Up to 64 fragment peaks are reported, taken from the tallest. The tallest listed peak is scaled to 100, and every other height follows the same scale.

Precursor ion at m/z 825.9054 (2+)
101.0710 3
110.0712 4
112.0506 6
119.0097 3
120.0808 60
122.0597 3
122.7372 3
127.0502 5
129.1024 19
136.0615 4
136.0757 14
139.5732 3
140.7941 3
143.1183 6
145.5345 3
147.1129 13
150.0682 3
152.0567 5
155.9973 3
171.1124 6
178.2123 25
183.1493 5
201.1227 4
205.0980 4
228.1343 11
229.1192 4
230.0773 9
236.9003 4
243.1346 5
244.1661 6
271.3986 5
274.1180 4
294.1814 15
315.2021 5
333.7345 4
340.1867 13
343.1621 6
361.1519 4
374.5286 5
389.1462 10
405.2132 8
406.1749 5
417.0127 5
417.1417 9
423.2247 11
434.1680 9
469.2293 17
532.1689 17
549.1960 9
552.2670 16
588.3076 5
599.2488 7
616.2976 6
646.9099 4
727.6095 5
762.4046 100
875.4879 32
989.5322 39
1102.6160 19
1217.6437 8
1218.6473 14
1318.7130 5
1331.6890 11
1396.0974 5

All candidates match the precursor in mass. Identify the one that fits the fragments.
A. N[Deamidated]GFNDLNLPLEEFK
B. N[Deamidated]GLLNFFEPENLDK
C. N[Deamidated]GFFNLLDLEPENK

A. Matches among the b and y ions: 12 for A, 1 for B and 3 for C.

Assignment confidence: 98%
Fragment matches:
- 120.0808: immonium F
- 129.1024: y1-H2O
- 147.1129: y1
- 201.1227: internal DL-CO
- 205.0980: internal GF
- 228.1343: internal LN
- 229.1192: internal DL
- 230.0773: internal ND
- 243.1346: internal LE
- 294.1814: y2
- 340.1867: internal PLE
- 343.1621: internal NDL
- 405.2132: y3-H2O
- 406.1749: a4
- 417.1417: b4-NH3
- 423.2247: y3
- 434.1680: b4
- 469.2293: internal PLEE
- 532.1689: b5-NH3
- 549.1960: b5
- 552.2670: y4
- 616.2976: internal PLEEF
- 762.4046: y6
- 875.4879: y7
- 989.5322: y8
- 1102.6160: y9
- 1217.6437: y10
- 1331.6890: y11